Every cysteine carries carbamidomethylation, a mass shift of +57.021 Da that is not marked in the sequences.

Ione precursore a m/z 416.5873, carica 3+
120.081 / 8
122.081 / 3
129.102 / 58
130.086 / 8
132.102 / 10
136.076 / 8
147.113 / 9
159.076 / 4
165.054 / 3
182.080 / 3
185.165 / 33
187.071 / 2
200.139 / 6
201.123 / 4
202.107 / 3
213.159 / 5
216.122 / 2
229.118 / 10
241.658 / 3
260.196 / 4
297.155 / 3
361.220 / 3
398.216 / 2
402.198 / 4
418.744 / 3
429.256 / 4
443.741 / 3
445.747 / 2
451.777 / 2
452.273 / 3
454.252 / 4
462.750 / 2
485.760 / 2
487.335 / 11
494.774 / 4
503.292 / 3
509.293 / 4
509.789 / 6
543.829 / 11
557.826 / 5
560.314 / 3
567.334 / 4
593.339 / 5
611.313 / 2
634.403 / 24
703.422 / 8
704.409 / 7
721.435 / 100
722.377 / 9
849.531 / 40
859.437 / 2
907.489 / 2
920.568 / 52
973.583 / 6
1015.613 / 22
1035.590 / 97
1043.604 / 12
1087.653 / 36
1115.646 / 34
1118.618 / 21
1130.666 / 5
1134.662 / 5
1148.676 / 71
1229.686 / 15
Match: VIDAKSFARIK
Probability correct: 0.99
PTMs: none | Bond coverage: 9 of 10 | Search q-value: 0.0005 | Protein match: Delta-1-pyrroline-5-carboxylate dehydrogenase, mitochondrial (ALDH4A1, P30038) | Residues: 391-401 | Taxon: Homo sapiens | Neutral mass: 1246.740 Da | Stretches of unproven order: A8-R9
Annotated peaks: 120.081 is imm F, 129.102 is y1-18, 130.086 is y1-17, 147.113 is y1, 159.076 is internal DA-28, 185.165 is a2, 187.071 is internal DA, 200.139 is y3-17^2, 201.123 is internal ID-28, 213.159 is b2, 229.118 is internal ID, 260.196 is y2, 361.220 is y6^2, 402.198 is internal DAKS, 451.777 is y8-18^2, 452.273 is y8-17^2, 487.335 is y4, 509.293 is y9-18^2, 509.789 is y9-17^2, 634.403 is y5, 703.422 is y6-18, 704.409 is y6-17, 721.435 is y6, 849.531 is y7, 920.568 is y8, 1035.590 is y9, 1130.666 is y10-18, 1148.676 is y10

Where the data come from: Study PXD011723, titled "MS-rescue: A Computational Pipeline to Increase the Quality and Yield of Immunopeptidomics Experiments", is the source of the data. The specimen is from Homo sapiens. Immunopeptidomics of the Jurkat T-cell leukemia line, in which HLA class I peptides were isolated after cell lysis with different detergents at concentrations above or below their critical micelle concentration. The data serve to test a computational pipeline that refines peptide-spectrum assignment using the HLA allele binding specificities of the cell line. Recorded for this sample: strain: Jurkat; material: cells; health: T-cell acute lymphoblastic leukemia; treatment: lysis with sodium deoxycholate; dose: 0.25% (w/v); extract: HLA class I immunoprecipitation (W6/32); fraction: pooled odd fractions. The peptides went into the measurement without being digested by a protease. Tandem mass spectra were obtained on Orbitrap Fusion Lumos.